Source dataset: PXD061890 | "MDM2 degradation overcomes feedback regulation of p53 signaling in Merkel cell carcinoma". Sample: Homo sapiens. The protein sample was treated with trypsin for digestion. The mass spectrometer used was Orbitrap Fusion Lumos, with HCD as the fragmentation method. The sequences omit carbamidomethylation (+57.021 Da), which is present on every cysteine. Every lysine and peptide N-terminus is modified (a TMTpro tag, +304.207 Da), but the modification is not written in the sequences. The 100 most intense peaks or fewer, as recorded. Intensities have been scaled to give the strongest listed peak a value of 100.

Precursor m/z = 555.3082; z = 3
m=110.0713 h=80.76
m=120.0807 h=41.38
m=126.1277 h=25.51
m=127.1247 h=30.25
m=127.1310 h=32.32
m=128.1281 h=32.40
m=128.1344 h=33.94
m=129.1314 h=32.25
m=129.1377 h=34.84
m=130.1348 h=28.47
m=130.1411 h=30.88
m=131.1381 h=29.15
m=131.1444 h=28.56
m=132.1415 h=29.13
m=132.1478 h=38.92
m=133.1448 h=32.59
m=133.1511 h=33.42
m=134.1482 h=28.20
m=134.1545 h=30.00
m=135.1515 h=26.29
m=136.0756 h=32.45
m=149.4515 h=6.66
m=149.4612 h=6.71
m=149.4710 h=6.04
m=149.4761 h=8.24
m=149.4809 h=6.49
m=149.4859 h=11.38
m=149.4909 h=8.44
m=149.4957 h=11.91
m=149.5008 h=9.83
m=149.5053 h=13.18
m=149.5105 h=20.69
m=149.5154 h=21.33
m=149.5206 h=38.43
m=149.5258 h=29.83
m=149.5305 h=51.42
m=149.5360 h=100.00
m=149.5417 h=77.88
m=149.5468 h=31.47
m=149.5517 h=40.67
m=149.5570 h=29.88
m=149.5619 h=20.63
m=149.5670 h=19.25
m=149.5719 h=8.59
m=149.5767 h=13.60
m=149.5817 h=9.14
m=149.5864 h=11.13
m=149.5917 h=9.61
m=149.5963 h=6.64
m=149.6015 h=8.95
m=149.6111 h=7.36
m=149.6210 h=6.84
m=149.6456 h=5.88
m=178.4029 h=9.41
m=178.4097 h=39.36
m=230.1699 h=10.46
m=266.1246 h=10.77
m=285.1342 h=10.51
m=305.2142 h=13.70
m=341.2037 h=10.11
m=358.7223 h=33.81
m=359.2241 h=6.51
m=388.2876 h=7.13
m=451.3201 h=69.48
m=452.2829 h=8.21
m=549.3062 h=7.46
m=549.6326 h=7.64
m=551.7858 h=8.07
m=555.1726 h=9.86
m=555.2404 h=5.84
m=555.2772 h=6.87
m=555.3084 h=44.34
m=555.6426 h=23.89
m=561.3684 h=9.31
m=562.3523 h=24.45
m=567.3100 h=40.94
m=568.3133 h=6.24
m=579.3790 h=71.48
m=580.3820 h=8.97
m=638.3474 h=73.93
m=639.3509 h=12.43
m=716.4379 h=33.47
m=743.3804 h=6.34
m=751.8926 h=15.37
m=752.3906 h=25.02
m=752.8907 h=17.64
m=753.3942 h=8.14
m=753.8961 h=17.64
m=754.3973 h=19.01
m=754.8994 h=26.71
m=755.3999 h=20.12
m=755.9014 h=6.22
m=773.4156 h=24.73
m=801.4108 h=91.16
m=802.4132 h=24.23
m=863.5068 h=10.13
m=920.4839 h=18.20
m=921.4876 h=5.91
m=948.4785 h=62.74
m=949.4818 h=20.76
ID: FDAYFHQK (firm, 99%)
Formula: C67[13C]14H116N14[15N]4O19; Mass error: +0.7 ppm; From protein: Choline kinase alpha (CHKA, P35790); Order not fixed by the main ion series: none
Explained peaks: 110.0713 = imm(H), 120.0807 = imm(F), 126.1277 = tag reporter, 127.1247 = tag reporter, 127.1310 = tag reporter, 128.1281 = tag reporter, 128.1344 = tag reporter, 129.1314 = tag reporter, 129.1377 = tag reporter, 130.1348 = tag reporter, 130.1411 = tag reporter, 131.1381 = tag reporter, 131.1444 = tag reporter, 132.1415 = tag reporter, 132.1478 = tag reporter, 133.1448 = tag reporter, 133.1511 = tag reporter, 134.1482 = tag reporter, 134.1545 = tag reporter, 135.1515 = tag reporter, 136.0756 = imm(Y), 305.2142 = whole tag, 358.7223 = y3 2+, 359.2241 = y3 2+ iso1, 451.3201 = y1, 452.2829 = b1, 549.3062 = y6 2+, 549.6326 = precursor-NH3 3+, 555.3084 = precursor 3+, 555.6426 = precursor 3+ iso1, 561.3684 = y2-H2O, 562.3523 = y2-NH3, 567.3100 = b2, 568.3133 = b2 iso1, 579.3790 = y2, 580.3820 = y2 iso1, 638.3474 = b3, 639.3509 = b3 iso1, 716.4379 = y3, 773.4156 = a4, 801.4108 = b4, 802.4132 = b4 iso1, 863.5068 = y4, 920.4839 = a5, 921.4876 = a5 iso1, 948.4785 = b5, 949.4818 = b5 iso1